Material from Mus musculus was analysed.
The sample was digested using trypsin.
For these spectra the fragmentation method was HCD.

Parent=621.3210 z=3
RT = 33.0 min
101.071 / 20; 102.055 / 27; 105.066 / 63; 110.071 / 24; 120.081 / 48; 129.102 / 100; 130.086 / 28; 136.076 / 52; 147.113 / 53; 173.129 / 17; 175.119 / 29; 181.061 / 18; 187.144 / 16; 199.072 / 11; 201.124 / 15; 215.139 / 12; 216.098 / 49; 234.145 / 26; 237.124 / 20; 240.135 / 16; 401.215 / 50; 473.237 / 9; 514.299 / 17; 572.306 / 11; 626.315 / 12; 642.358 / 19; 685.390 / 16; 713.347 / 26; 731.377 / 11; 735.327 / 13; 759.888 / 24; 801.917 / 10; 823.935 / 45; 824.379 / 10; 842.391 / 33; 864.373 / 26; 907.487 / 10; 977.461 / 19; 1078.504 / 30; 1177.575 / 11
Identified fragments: 129.102 (y1-H2O), 147.113 (y1), 216.098 (b2), 120.081 (immonium F), 823.935 (y15²⁺), 1078.504 (y10), 130.086 (y1-NH3), 102.055 (immonium E), 864.373 (y8), 234.145 (y2), 713.347 (y7), 759.888 (y14²⁺), 237.124 (b4²⁺), 101.071 (immonium Q), 977.461 (y9), 173.129 (int. VT-CO), 685.390 (b6), 187.144 (int. TI-CO), 201.124 (int. VT), 215.139 (int. TI), 626.315 (y6), 199.072 (b2-NH3), 1177.575 (y11), 572.306 (b5), 473.237 (b4)
Top candidate: SQKEVLVTIESSGTFSK + a sodium ion in place of a proton (+21.982 Da) (site open) [90%]
Protein's organism: Mus musculus; Neutral mass: 1860.941 Da